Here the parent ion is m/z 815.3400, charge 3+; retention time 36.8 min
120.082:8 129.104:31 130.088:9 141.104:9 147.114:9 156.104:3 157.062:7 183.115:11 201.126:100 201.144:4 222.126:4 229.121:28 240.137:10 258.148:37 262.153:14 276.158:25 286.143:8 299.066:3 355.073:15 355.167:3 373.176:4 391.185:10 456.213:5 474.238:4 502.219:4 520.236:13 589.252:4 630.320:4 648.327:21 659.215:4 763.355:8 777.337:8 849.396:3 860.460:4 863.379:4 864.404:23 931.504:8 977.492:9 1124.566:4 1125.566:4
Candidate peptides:
1. [Acetyl]-DLGSTEDGDGTDDFLTDKEDEK [0.90]
Elemental formula: C99H150N24O48; Calculated monoisotopic mass: 2443.0034 Da; Error: -2.2 ppm; Matched intensity: 46%; Protein's organism: Homo sapiens; Order not shown by the fragments: D1-D13
Marked peaks: 120.082 imm(F); 129.104 y1-H2O; 130.088 y1-NH3; 147.114 y1; 258.148 y2-H2O; 276.158 y2; 373.176 y3-H2O; 391.185 y3; 502.219 y4-H2O; 520.236 y4; 630.320 y5-H2O; 648.327 y5; 763.355 y6; 864.404 y7; 977.492 y8; 1124.566 y9; 1125.566 y9 isotope

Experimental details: The material is from Homo sapiens. Protein digestion was performed with trypsin. Precursors were fragmented using HCD.